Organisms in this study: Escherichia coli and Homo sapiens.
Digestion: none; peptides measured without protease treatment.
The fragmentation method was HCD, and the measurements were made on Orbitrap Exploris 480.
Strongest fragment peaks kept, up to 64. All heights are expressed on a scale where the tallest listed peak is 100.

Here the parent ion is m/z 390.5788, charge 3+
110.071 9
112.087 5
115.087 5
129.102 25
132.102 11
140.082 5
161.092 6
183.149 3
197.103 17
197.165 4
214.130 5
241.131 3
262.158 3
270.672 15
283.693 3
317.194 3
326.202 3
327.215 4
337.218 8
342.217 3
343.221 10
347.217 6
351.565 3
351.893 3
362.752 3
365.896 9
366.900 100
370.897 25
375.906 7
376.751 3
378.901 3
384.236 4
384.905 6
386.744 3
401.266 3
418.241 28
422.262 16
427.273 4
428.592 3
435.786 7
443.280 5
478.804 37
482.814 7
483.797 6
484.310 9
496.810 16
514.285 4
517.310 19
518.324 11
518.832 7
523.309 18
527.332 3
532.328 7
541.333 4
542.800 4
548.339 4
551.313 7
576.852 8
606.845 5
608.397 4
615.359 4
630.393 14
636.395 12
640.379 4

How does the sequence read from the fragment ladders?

The neutral mass is 1168.715 Da for the 3+ precursor at m/z 390.5788.

Start at 19.018 (water plus a proton) and follow the y series from the C-terminus:
y2 161.092: +142.074 = a mass that would fit A + A
y3 317.194: +156.102 = R
y4 418.241: +101.047 = T
y5 517.310: +99.069 = V
y6 630.393: +113.083 = L/I
Last y ion to MH+: 539.33 = an unread stretch

b ions in order from the N-terminus, measured from a proton (1.007):
b2 214.130: +213.123 = a mass that would fit G + R, or N + V
b3 327.215: +113.085 = L/I
b4 384.236: +57.021 = G

Given the precursor mass, the b ion at 384.236 and the y ion at 630.393 break bonds that are 156.10 apart: R

So far the sequence reads [213.123 Da]LGRLVTR[142.074 Da], with masses in place of the unread parts. Leu and Ile weigh the same, so both are written L.

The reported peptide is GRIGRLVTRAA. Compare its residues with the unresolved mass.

The gap of 213.123 is GR, calculated 213.123.
The gap of 142.074 is AA, calculated 142.074.
The whole peptide comes to 1168.715 Da, against 1168.715 measured.

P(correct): 99%
Fragment annotation:
161.09	y2 +AA
317.19	y3 +R
418.24	y4 +T
517.31	y5 +V
630.39	y6 +L
422.26	y8++ +GR
478.80	y9++ +I
214.13	b2 +GR
327.22	b3 +I
384.24	b4 +G
270.67	b5++ +R
376.75	b7++ +LV
427.27	b8++ +T
548.34	y10-NH3++
197.10	b2-NH3
523.31	b5-NH3
262.16	b5-NH3++
636.40	b6-NH3
496.81	b9-NH3++
532.33	b10-NH3++
384.91	p-NH3+++
112.09	R-NH3 immonium